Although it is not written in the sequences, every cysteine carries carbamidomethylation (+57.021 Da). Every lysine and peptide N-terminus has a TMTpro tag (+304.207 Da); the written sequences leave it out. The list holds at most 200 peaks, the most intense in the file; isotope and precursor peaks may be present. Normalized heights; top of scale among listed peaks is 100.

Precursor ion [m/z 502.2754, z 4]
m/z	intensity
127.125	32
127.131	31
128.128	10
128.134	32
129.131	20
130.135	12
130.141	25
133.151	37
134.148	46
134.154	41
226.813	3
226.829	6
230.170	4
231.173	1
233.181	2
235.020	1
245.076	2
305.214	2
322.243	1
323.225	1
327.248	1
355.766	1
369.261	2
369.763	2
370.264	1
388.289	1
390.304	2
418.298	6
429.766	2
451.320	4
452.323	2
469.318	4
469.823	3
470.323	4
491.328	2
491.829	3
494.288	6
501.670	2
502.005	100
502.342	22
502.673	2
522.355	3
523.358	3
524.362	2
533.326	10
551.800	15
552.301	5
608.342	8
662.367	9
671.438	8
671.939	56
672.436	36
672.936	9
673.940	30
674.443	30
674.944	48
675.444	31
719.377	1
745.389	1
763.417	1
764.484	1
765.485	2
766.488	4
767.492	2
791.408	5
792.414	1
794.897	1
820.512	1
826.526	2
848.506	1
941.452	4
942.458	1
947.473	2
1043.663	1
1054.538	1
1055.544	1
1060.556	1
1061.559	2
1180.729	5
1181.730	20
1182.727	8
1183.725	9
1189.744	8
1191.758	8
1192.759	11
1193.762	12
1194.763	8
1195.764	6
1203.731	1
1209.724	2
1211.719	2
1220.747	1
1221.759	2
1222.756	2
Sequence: IDEELDENHRK, probability 0.99
Theoretical neutral mass: 2005.0726 Da
Precursor error: -0.0 ppm
Share of listed intensity explained: 39%
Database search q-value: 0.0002
Source protein: Bdellovibrio beta-sandwich domain-containing protein (Bd1046, Q6MP22)
Taxon: Bdellovibrio bacteriovorus
Neutral mass: 2005.072 Da
Peak annotations: 127.125 [reporter ion] | 127.131 [reporter ion] | 128.128 [reporter ion] | 128.134 [reporter ion] | 129.131 [reporter ion] | 130.135 [reporter ion] | 130.141 [reporter ion] | 133.151 [reporter ion] | 134.148 [reporter ion] | 134.154 [reporter ion] | 305.214 [tag ion] | 390.304 [a1] | 418.298 [b1] | 429.766 [y4^2+] | 451.320 [y1] | 452.323 [y1 isotope] | 494.288 [y5^2+] | 533.326 [b2] | 551.800 [y6^2+] | 552.301 [y6^2+ isotope] | 608.342 [y7^2+] | 662.367 [b3] | 763.417 [a4] | 791.408 [b4] | 792.414 [b4 isotope] | 794.897 [y10^2+]

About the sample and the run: The sample was taken from Bdellovibrio bacteriovorus HD100. Proteins were proteolysed with trypsin. Source instrument: Orbitrap Fusion Lumos.